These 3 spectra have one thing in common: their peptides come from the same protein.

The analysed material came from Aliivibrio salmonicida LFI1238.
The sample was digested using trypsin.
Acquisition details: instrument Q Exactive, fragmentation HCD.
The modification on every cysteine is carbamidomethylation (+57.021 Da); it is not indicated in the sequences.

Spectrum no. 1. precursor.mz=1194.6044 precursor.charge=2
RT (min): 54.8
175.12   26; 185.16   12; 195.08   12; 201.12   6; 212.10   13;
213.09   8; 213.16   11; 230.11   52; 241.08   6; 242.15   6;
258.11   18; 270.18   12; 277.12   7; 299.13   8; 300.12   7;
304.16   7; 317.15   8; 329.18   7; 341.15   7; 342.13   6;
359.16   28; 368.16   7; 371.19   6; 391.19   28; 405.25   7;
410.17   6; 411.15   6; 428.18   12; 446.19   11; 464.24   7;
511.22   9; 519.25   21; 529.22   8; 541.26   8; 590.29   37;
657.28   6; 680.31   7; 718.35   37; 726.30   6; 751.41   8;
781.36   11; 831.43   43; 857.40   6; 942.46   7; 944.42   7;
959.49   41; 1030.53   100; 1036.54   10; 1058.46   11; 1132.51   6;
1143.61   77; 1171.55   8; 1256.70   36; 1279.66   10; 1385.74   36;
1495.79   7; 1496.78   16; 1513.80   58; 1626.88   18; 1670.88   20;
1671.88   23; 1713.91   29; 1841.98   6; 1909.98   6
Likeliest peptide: TQESTQSIQEIIAQLQAQSER, 99%
Interpreted peaks:
175.12   26 [y(1)]; 185.16   12 [?]; 195.08   12 [?]; 201.12   6 [int(SI)]; 212.10   13 [b(2)-H2O];
213.09   8 [b(2)-NH3]; 213.16   11 [?]; 230.11   52 [b(2)]; 241.08   6 [?]; 242.15   6 [int(IQ)];
258.11   18 [int(QE)]; 270.18   12 [?]; 277.12   7 [?]; 299.13   8 [int(STQ-H2O)]; 300.12   7 [?];
304.16   7 [y(2)]; 317.15   8 [int(STQ)]; 329.18   7 [int(QSI)]; 341.15   7 [b(3)-H2O]; 342.13   6 [b(3)-NH3];
359.16   28 [b(3)]; 368.16   7 [?]; 371.19   6 [int(IQE)]; 391.19   28 [y(3)]; 405.25   7 [?];
410.17   6 [?]; 411.15   6 [?]; 428.18   12 [b(4)-H2O]; 446.19   11 [b(4)]; 464.24   7 [?];
511.22   9 [?]; 519.25   21 [y(4)]; 529.22   8 [b(5)-H2O]; 541.26   8 [?]; 590.29   37 [y(5)];
657.28   6 [b(6)-H2O]; 680.31   7 [?]; 718.35   37 [y(6)]; 726.30   6 [?]; 751.41   8 [?];
781.36   11 [?]; 831.43   43 [y(7)]; 857.40   6 [b(8)-H2O]; 942.46   7 [y(8)-NH3]; 944.42   7 [?];
959.49   41 [y(8)]; 1030.53   100 [y(9)]; 1036.54   10 [?]; 1058.46   11 [?]; 1132.51   6 [b(10)];
1143.61   77 [y(10)]; 1171.55   8 [?]; 1256.70   36 [y(11)]; 1279.66   10 [?]; 1385.74   36 [y(12)];
1495.79   7 [y(13)-H2O]; 1496.78   16 [y(13)-NH3]; 1513.80   58 [y(13)]; 1626.88   18 [y(14)]; 1670.88   20 [?];
1671.88   23 [?]; 1713.91   29 [y(15)]; 1841.98   6 [y(16)]; 1909.98   6 [?]

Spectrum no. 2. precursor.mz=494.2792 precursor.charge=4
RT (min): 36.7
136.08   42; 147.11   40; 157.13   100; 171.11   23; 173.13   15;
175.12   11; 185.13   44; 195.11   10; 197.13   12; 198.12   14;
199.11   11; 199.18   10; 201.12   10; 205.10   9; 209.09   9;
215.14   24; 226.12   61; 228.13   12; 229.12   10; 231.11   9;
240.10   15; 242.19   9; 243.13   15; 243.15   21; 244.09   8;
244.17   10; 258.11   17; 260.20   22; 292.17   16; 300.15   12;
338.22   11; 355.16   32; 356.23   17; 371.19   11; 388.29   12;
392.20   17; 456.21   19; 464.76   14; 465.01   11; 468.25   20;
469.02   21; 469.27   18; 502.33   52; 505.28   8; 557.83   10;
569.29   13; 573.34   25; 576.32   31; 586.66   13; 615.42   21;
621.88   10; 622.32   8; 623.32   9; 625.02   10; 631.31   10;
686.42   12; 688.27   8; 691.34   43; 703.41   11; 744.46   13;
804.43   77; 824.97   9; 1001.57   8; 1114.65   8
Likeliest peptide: TPQEIYKLEQEINKLK, 99%
Interpreted peaks:
136.08   42 [imm Y]; 147.11   40 [y(1)]; 157.13   100 [?]; 171.11   23 [a(2)]; 173.13   15 [?];
175.12   11 [?]; 185.13   44 [?]; 195.11   10 [?]; 197.13   12 [?]; 198.12   14 [?];
199.11   11 [b(2)]; 199.18   10 [?]; 201.12   10 [?]; 205.10   9 [?]; 209.09   9 [?];
215.14   24 [?]; 226.12   61 [?]; 228.13   12 [?]; 229.12   10 [?]; 231.11   9 [?];
240.10   15 [?]; 242.19   9 [y(2)-H2O]; 243.13   15 [?]; 243.15   21 [?]; 244.09   8 [?];
244.17   10 [?]; 258.11   17 [?]; 260.20   22 [y(2)]; 292.17   16 [?]; 300.15   12 [?];
338.22   11 [?]; 355.16   32 [int(PQE)]; 356.23   17 [int(INK)]; 371.19   11 [int(QEI)]; 388.29   12 [y(3)];
392.20   17 [?]; 456.21   19 [b(4)]; 464.76   14 [?]; 465.01   11 [?]; 468.25   20 [int(PQEI)];
469.02   21 [y(15) 4+]; 469.27   18 [y(11) 3+]; 502.33   52 [y(4)]; 505.28   8 [?]; 557.83   10 [y(9) 2+];
569.29   13 [b(5)]; 573.34   25 [?]; 576.32   31 [?]; 586.66   13 [?]; 615.42   21 [y(5)];
621.88   10 [y(10) 2+]; 622.32   8 [?]; 623.32   9 [?]; 625.02   10 [y(15) 3+]; 631.31   10 [int(PQEIY)];
686.42   12 [?]; 688.27   8 [?]; 691.34   43 [?]; 703.41   11 [y(11) 2+]; 744.46   13 [y(6)];
804.43   77 [?]; 824.97   9 [?]; 1001.57   8 [y(8)]; 1114.65   8 [y(9)]

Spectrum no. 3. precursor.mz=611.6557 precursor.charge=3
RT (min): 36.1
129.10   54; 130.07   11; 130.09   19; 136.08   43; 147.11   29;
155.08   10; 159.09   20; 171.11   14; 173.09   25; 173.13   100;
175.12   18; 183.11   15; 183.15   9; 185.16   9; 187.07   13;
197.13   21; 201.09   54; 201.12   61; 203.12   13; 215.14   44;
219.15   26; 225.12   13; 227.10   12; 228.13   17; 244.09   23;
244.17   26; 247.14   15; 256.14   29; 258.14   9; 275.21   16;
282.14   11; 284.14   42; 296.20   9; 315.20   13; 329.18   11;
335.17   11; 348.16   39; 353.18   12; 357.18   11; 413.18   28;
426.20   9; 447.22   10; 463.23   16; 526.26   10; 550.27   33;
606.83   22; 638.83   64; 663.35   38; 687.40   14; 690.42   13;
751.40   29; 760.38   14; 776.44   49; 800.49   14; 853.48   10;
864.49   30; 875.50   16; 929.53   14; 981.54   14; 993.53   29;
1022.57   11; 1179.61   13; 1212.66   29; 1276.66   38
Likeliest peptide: ISLGGEPWELSEM[Oxidation]IKK, 99%
Interpreted peaks:
129.10   54 [y(1)-H2O]; 130.07   11 [?]; 130.09   19 [y(1)-NH3]; 136.08   43 [?]; 147.11   29 [y(1)];
155.08   10 [?]; 159.09   20 [imm W]; 171.11   14 [?]; 173.09   25 [?]; 173.13   100 [a(2)];
175.12   18 [?]; 183.11   15 [b(2)-H2O]; 183.15   9 [?]; 185.16   9 [?]; 187.07   13 [?];
197.13   21 [?]; 201.09   54 [?]; 201.12   61 [b(2)]; 203.12   13 [?]; 215.14   44 [?];
219.15   26 [?]; 225.12   13 [?]; 227.10   12 [?]; 228.13   17 [int(LGG)]; 244.09   23 [int(GGE)];
244.17   26 [?]; 247.14   15 [?]; 256.14   29 [?]; 258.14   9 [int(SLG)]; 275.21   16 [y(2)];
282.14   11 [?]; 284.14   42 [?]; 296.20   9 [b(3)-H2O]; 315.20   13 [?]; 329.18   11 [?];
335.17   11 [?]; 348.16   39 [?]; 353.18   12 [?]; 357.18   11 [int(LGGE)]; 413.18   28 [int(EPW)];
426.20   9 [?]; 447.22   10 [?]; 463.23   16 [?]; 526.26   10 [int(PWEL)]; 550.27   33 [?];
606.83   22 [y(10)-CH4SO 2+]; 638.83   64 [y(10) 2+]; 663.35   38 [?]; 687.40   14 [y(6)-CH4SO]; 690.42   13 [?];
751.40   29 [y(6)]; 760.38   14 [y(13) 2+]; 776.44   49 [?]; 800.49   14 [y(7)-CH4SO]; 853.48   10 [?];
864.49   30 [y(7)]; 875.50   16 [?]; 929.53   14 [y(8)-CH4SO]; 981.54   14 [?]; 993.53   29 [y(8)];
1022.57   11 [?]; 1179.61   13 [y(9)]; 1212.66   29 [y(10)-CH4SO]; 1276.66   38 [y(10)]
Apparently also in the isolation window: AEFVIISGAGMK (2+, m/z 611.83): 201.09 is b(2) | 335.17 is y(3) | 348.16 is b(3) | 447.22 is b(4) | 463.23 is y(5) | 550.27 is y(6) | 663.35 is y(7) | 776.44 is y(8) | 875.50 is y(9) | 1022.57 is y(10)

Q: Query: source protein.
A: Methyl-accepting chemotaxis protein (VSAL_I1636, B6EMD7).

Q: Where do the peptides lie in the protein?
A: TPQEIYKLEQEINKLK (78-93), ISLGGEPWELSEMIKK (220-235), TQESTQSIQEIIAQLQAQSER (426-446).

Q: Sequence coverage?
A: Together they cover 53 out of 547 residues (10%).